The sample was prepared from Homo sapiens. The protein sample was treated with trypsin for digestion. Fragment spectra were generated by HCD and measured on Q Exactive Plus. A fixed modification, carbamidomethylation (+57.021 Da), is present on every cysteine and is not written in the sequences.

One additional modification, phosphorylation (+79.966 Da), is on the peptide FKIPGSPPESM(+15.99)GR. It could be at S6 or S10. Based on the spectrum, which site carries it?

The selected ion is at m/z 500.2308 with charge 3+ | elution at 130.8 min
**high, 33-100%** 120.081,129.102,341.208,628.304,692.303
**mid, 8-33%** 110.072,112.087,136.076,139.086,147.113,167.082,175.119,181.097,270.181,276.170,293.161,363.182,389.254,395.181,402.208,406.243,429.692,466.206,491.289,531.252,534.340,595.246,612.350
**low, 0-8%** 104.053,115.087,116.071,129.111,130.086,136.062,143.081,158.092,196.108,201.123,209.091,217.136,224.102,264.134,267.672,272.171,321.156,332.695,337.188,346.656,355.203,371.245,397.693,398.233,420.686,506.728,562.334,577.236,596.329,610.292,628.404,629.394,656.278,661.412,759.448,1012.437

S6, not S10, is consistent with y4 at 466.206, y5 at 595.246 and y6 at 692.303. Answer: S6 (FKIPGS(+79.97)PPESM(+15.99)GR).

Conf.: confident
Labelled peaks: 104.053 imm(M), 112.087 imm(R-NH3), 120.081 imm(F), 158.092 y1-NH3, 175.119 y1, 272.171 b5^2, 276.170 b2, 346.656 y6^2, 355.203 b7-H3PO4^2, 363.182 y7-CH4SO^2, 371.245 b3-H2O, 389.254 b3, 395.181 y7^2, 402.208 y4-CH4SO, 429.692 y8-H3PO4^2, 466.206 y4, 506.728 y10-H3PO4^2, 531.252 y5-CH4SO, 577.236 y5-H2O, 595.246 y5, 612.350 b6-H3PO4, 628.304 y6-CH4SO, 692.303 y6